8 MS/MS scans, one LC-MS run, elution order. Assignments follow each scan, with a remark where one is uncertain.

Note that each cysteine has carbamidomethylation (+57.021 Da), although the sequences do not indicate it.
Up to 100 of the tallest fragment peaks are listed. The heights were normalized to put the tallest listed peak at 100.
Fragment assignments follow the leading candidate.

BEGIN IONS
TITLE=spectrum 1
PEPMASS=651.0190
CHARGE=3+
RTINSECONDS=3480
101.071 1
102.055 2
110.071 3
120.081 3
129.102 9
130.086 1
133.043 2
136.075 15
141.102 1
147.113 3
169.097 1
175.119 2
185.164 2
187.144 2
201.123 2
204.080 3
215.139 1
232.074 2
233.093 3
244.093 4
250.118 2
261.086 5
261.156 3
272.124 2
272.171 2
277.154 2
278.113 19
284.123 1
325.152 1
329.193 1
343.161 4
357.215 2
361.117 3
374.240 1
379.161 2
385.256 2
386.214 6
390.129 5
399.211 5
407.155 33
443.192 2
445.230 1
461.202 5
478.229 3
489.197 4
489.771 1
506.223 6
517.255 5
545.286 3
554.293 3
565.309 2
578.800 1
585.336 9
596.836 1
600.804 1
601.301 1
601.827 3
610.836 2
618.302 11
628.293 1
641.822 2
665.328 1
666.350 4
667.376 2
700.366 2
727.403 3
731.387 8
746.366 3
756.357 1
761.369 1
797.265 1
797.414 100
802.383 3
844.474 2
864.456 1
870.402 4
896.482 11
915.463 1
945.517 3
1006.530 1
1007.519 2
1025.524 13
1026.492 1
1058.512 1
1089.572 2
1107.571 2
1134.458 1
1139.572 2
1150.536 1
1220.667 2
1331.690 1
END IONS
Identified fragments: 175.12 is y1, 329.19 is y3, 386.21 is y4, 517.26 is y5, 618.30 is y6, 731.39 is y7, 844.47 is y8, 945.52 is y9, 357.22 is b3, 565.31 is b5, 1006.53 is b10, 1107.57 is b11, 554.29 is b11++, 1220.67 is b12, 610.84 is b12++, 667.38 is b13++, 445.23 is b9-H2O++, 1089.57 is b11-H2O, 545.29 is b11-H2O++, 601.83 is b12-H2O++, 110.07 is H immonium
Likeliest peptide: LKDAHPGSTVTILTMGPGR, 99%
PTMs: none
Residues the ladder does not order: L1-D3, A4-H5, P6-V10, P17-G18
Another precursor seems to contribute: YNEVPDAELPR, charge 2, m/z 651.82; its peaks: 272.17 is y2, 278.11 is b2, 385.26 is y3, 407.16 is b3, 506.22 is b4, 585.34 is y5, 700.37 is y6, 797.41 is y7, 896.48 is y8, 1025.52 is y9, 1139.57 is y10

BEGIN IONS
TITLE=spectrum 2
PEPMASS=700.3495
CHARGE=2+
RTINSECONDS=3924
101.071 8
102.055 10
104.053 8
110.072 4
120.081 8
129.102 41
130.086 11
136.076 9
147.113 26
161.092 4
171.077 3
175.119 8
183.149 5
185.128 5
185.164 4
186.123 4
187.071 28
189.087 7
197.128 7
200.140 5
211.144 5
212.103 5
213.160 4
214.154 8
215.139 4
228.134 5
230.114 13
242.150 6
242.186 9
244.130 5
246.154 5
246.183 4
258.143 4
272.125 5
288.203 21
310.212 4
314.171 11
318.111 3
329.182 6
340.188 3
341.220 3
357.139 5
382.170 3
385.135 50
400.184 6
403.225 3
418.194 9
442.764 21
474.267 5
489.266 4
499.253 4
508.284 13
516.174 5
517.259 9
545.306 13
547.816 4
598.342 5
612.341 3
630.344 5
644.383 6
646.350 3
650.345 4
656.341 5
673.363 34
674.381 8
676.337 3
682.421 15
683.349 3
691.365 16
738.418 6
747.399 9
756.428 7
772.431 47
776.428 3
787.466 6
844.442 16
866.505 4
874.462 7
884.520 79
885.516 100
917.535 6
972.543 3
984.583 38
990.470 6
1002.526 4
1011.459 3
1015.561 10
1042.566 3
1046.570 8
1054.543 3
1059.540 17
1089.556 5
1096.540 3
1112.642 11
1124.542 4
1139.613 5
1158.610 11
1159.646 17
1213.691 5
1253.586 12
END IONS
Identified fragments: 147.11 is y1, 674.38 is y5, 787.47 is y6, 884.52 is y7, 442.76 is y7++, 1015.56 is y8, 508.28 is y8++, 385.14 is b4, 516.17 is b5, 1011.46 is b9, 1124.54 is b10, 1253.59 is b11, 129.10 is y1-H2O, 130.09 is y1-NH3, 258.14 is y2-H2O, 866.51 is y7-H2O, 171.08 is a2, 357.14 is a4, 1096.54 is a10, 318.11 is int(GEM), 340.19 is int(PLE), 738.42 is int(PLERLE), 101.07 is Q immonium, 102.06 is E immonium, 104.05 is M immonium
Likeliest peptide: (pyro)-QSGEMPLERLEK, 99%
PTMs: cyclisation to pyroglutamate on the N-terminus
Residues the ladder does not order: Q1-E4, E8-R9
Another precursor seems to contribute: QLVGGAGEDTILAR, charge 2, m/z 700.38; its peaks: 175.12 is y1, 242.15 is b2, 246.15 is y2, 341.22 is b3, 874.46 is y8, 1002.53 is y10, 1059.54 is y11, 1158.61 is y12

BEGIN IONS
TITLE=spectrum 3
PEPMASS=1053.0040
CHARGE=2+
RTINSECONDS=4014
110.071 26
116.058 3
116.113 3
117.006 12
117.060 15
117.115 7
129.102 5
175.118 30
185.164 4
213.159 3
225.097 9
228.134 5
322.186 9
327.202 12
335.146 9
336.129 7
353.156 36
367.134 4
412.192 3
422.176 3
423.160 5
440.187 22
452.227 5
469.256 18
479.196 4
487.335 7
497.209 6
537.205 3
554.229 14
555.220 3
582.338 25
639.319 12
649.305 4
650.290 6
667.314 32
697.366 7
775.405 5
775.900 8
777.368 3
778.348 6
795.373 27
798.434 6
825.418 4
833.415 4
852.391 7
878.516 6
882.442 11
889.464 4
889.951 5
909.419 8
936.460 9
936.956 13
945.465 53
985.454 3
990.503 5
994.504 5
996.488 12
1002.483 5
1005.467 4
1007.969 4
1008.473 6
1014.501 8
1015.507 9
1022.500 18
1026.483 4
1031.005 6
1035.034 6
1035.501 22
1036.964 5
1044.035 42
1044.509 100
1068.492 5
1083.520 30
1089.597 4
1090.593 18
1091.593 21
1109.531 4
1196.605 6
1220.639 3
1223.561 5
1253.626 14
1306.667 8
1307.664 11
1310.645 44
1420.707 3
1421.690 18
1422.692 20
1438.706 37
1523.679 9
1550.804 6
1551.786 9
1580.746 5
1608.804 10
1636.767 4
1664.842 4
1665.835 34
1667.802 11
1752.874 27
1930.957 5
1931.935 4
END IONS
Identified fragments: 175.12 is y1, 322.19 is y2, 469.26 is y3, 582.34 is y4, 697.37 is y5, 825.42 is y6, 882.44 is y7, 996.49 is y8, 1083.52 is y9, 1196.61 is y10, 1253.63 is y11, 1310.65 is y12, 1438.71 is y13, 1551.79 is y14, 1608.80 is y15, 1665.84 is y16, 833.42 is y16++, 1752.87 is y17, 945.47 is y18++, 1002.48 is y19++, 353.16 is b3, 440.19 is b4, 497.21 is b5, 554.23 is b6, 667.31 is b7, 795.37 is b8, 852.39 is b9, 909.42 is b10, 1022.50 is b11, 1109.53 is b12, 1523.68 is b16, 1636.77 is b17, 452.23 is y3-NH3, 1421.69 is y13-NH3, 936.46 is y18-H2O++, 936.96 is y18-NH3++, 335.15 is b3-H2O, 336.13 is b3-NH3, 422.18 is b4-H2O, 423.16 is b4-NH3, 479.20 is b5-H2O, 537.21 is b6-NH3, 649.31 is b7-H2O, 650.29 is b7-NH3, 777.37 is b8-H2O, 778.35 is b8-NH3, 1005.47 is b11-NH3, 412.19 is a4, 639.32 is a7, 994.50 is a11, 225.10 is int(HS), 228.13 is int(GGI), 110.07 is H immonium, 1422.69 is y13-NH3 13C
Likeliest peptide: TNHSGGIQGGISNGQDIFFR, 90%
PTMs: none
Species: Bacteroides intestinalis
Residues the ladder does not order: none

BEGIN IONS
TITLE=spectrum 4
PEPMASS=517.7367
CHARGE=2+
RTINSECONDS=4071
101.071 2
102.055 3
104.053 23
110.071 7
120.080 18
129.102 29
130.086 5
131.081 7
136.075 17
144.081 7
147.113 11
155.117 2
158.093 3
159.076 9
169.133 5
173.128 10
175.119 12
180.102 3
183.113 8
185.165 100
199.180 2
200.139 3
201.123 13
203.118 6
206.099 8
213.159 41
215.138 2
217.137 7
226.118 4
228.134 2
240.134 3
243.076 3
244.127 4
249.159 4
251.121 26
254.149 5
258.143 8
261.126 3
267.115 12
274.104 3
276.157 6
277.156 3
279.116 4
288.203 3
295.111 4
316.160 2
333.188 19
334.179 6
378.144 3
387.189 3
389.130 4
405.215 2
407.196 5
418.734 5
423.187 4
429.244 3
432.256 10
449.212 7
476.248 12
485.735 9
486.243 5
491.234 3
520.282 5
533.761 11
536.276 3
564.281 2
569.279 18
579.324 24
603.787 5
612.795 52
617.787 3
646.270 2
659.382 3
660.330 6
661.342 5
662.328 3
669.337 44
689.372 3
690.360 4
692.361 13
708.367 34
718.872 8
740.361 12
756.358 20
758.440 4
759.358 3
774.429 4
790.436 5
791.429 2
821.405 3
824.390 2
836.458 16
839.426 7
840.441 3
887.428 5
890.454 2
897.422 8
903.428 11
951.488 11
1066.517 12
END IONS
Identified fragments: 147.11 is y1, 276.16 is y2, 423.19 is y3, 536.28 is y4, 756.36 is y6, 903.43 is y7, 279.12 is b2, 129.10 is y1-H2O, 130.09 is y1-NH3, 258.14 is y2-H2O, 692.36 is y6-CH4SO, 839.43 is y7-CH4SO, 251.12 is a2, 485.74 is parent-CH4SO++, 102.06 is E immonium, 104.05 is M immonium, 120.08 is F immonium, 136.08 is Y immonium
Likeliest peptide: MFGYLM(ox)EK, 70%; alternatively M(ox)FGYLMEK, 30%
Another precursor seems to contribute: LVLSADDKEFVGTR, charge 3, m/z 517.28; its peaks: 175.12 is y1, 213.16 is b2, 333.19 is y3, 432.26 is y4, 579.32 is y5, 708.37 is y6, 836.46 is y7, 951.49 is y8, 1066.52 is y9

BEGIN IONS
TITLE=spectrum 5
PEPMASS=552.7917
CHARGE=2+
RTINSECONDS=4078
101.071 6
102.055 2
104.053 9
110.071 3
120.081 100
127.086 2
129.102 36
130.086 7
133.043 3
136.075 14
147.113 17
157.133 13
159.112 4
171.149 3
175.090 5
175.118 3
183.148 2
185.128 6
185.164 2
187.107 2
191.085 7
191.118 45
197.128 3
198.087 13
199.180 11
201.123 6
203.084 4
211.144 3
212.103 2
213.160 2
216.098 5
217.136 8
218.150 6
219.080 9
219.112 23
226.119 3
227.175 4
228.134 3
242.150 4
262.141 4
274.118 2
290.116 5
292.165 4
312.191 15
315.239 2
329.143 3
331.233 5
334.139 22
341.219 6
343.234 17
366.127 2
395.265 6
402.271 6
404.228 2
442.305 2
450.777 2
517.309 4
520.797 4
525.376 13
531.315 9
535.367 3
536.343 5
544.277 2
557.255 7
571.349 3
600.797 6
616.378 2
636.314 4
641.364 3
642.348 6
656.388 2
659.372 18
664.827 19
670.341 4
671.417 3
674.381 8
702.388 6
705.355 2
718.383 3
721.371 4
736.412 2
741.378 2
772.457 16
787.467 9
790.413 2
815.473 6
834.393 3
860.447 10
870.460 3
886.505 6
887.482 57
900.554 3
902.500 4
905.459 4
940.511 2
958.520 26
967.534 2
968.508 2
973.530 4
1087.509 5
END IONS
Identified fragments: 147.11 is y1, 343.23 is y3, 442.31 is y4, 571.35 is y5, 702.39 is y6, 815.47 is y7, 886.51 is y8, 219.08 is b2, 290.12 is b3, 129.10 is y1-H2O, 130.09 is y1-NH3, 940.51 is y9-NH3, 226.12 is b3-CH4SO, 191.09 is a2, 520.80 is parent-CH4SO++, 544.28 is parent-NH3++, 102.06 is E immonium, 104.05 is M immonium
Likeliest peptide: M(ox)AALMEVPVK, 90%
PTMs: oxidation on M1
Residues the ladder does not order: M1-A2, P8-V9
Another precursor seems to contribute: FADLQEALAK, charge 2, m/z 553.30; its peaks: 218.15 is y2, 219.11 is b2, 331.23 is y3, 334.14 is b3, 402.27 is y4, 531.32 is y5, 659.37 is y6, 772.46 is y7, 887.48 is y8, 958.52 is y9

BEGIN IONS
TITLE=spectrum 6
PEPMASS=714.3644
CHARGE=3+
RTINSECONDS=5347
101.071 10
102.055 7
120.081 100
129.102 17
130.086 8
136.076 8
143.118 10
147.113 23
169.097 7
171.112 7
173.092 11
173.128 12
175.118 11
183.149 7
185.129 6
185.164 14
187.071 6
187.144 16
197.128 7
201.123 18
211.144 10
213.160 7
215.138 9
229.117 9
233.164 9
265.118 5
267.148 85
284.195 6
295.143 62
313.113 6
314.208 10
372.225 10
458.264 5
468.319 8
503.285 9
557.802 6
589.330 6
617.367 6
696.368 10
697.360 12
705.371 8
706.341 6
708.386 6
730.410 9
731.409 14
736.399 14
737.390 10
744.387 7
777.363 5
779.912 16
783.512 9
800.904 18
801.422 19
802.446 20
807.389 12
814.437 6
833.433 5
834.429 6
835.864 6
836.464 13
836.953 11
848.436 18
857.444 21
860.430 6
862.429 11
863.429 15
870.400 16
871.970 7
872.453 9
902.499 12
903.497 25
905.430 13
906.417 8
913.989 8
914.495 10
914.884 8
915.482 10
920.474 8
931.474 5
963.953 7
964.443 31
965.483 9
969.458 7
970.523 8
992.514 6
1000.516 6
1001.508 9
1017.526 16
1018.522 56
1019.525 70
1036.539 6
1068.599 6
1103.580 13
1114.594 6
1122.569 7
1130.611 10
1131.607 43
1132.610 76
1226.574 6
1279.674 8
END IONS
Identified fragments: 147.11 is y1, 870.40 is y7, 969.46 is y8, 1226.57 is y11, 173.09 is b2, 458.26 is b5, 129.10 is y1-H2O, 130.09 is y1-NH3, 101.07 is Q immonium, 102.06 is E immonium, 136.08 is Y immonium
Likeliest peptide: TAVSVVSSALGEAVGQM(ox)YVEK, 90%
PTMs: oxidation on M17
Residues the ladder does not order: T1-A2, V3-V5, V6-L10, G11-A13, G15-E20
Another precursor seems to contribute: FFIDTANLDQIK, charge 2, m/z 712.87; its peaks: 295.14 is b2, 503.29 is y4, 730.41 is y6, 902.50 is y8, 1017.53 is y9, 1130.61 is y10

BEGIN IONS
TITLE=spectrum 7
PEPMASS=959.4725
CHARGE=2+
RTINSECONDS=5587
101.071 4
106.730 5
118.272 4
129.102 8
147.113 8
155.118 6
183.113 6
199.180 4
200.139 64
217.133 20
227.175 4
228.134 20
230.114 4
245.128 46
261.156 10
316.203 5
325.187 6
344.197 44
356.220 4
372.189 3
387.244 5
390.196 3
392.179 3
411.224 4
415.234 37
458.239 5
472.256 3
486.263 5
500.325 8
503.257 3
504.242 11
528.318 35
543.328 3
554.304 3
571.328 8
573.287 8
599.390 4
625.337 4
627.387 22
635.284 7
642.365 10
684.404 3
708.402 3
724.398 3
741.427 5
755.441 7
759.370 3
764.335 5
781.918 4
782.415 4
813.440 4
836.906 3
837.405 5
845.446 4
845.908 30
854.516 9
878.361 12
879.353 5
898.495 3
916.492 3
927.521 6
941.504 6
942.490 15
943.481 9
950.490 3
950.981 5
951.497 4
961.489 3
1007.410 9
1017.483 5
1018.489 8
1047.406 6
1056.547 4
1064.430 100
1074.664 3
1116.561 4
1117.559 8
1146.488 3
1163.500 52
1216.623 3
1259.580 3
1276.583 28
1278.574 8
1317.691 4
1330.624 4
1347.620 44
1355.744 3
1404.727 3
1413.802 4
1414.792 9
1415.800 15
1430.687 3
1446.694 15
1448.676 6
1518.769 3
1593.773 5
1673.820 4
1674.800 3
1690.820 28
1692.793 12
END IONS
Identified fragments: 147.11 is y1, 261.16 is y2, 390.20 is y3, 504.24 is y4, 635.28 is y5, 878.36 is y7, 1007.41 is y8, 1064.43 is y9, 1163.50 is y10, 1276.58 is y11, 1347.62 is y12, 1446.69 is y13, 1593.77 is y14, 1690.82 is y15, 845.91 is y15++, 228.13 is b2, 325.19 is b3, 472.26 is b4, 571.33 is b5, 642.37 is b6, 755.44 is b7, 854.52 is b8, 129.10 is y1-H2O, 372.19 is y3-H2O, 1047.41 is y9-NH3, 836.91 is y15-H2O++, 837.41 is y15-NH3++, 554.30 is b5-NH3, 625.34 is b6-NH3, 200.14 is a2, 543.33 is a5, 217.13 is int(PF-CO), 245.13 is int(PF), 344.20 is int(PFV), 415.23 is int(PFVA), 528.32 is int(PFVAL), 627.39 is int(PFVALV)
Likeliest peptide: NIPFVALVGENEMNENK, 99%
PTMs: none
Species: Bacteroides intestinalis
Residues the ladder does not order: N1-I2, N11-E12

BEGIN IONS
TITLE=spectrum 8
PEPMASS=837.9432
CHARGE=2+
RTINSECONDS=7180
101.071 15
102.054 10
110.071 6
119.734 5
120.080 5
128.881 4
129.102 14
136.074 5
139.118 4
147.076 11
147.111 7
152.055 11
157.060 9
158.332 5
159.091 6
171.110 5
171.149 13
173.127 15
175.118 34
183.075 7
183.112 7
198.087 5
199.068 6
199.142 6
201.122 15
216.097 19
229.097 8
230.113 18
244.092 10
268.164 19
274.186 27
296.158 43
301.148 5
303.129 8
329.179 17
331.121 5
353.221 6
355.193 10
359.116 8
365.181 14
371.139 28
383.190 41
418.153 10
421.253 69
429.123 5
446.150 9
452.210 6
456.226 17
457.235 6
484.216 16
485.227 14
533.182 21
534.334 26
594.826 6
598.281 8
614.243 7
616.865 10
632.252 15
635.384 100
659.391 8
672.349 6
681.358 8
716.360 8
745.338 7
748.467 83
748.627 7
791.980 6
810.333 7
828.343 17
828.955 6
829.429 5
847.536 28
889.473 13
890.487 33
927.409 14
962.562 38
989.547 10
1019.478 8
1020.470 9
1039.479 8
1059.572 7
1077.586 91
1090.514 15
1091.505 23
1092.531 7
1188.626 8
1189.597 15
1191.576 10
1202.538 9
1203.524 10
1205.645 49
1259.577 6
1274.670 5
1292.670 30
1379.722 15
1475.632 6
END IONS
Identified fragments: 175.12 is y1, 274.19 is y2, 421.25 is y3, 534.33 is y4, 635.38 is y5, 748.47 is y6, 847.54 is y7, 962.56 is y8, 1077.59 is y9, 1205.65 is y10, 1292.67 is y11, 183.08 is b2, 296.16 is b3, 383.19 is b4, 598.28 is b6, 1059.57 is y9-H2O, 1188.63 is y10-NH3, 1274.67 is y11-H2O, 681.36 is y12-H2O++, 365.18 is b4-H2O, 452.21 is b5-H2O, 268.16 is a3, 355.19 is a4, 173.13 is int(IS-CO), 183.11 is int(IS-H2O), 198.09 is int(SQ-H2O), 201.12 is int(IS), 216.10 is int(SQ), 244.09 is int(QD), 303.13 is int(SSQ), 331.12 is int(SQD), 359.12 is int(QDD), 418.15 is int(SSQD), 446.15 is int(SQDD), 101.07 is Q immonium, 120.08 is F immonium
Likeliest peptide: (pyro)-QAISSQDDVITLFVR, 90%
PTMs: cyclisation to pyroglutamate on the N-terminus
Residues the ladder does not order: Q1-A2

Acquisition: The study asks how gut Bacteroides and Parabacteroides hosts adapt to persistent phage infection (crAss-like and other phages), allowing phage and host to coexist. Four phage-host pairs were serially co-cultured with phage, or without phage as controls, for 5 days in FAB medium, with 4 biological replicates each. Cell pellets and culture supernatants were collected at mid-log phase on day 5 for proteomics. Pellets and lyophilized supernatants were lysed in SDS/TEAB, reduced with DTT, alkylated with IAA and trypsin-digested on S-Trap columns. 1D nanoLC-MS/MS ran on a 75 cm C18 column with a 140 min gradient on an Orbitrap Exploris 480, top-15 DDA. Protease: trypsin. Fragmentation by HCD; spectra measured on Orbitrap Exploris 480.